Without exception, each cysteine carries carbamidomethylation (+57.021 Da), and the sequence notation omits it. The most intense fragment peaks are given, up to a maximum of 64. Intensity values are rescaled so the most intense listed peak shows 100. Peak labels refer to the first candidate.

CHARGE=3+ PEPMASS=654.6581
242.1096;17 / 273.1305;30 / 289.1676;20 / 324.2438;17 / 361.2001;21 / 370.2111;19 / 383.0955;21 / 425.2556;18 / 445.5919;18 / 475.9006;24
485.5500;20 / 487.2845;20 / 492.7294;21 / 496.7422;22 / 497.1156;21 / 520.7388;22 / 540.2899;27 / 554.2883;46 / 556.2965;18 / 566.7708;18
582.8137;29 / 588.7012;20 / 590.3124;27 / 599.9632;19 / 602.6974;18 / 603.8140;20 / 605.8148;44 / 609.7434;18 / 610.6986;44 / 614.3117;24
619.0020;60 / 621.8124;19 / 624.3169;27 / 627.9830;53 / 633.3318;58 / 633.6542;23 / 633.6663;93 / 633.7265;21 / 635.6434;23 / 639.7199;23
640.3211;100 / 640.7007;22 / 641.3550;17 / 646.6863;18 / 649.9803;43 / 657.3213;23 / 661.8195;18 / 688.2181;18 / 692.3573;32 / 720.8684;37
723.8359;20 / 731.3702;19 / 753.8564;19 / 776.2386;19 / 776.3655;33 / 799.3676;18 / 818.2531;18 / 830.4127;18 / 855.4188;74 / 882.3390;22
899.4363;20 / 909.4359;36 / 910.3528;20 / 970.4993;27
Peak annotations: nothing assigned
Interpretation: unknown
Precursor neutral mass: 1960.952 Da

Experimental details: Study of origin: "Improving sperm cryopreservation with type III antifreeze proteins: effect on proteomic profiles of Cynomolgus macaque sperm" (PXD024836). The sample: organism: Macaca fascicularis; material: sperm. The peptides result from digestion with trypsin. The peptides were measured on timsTOF Pro.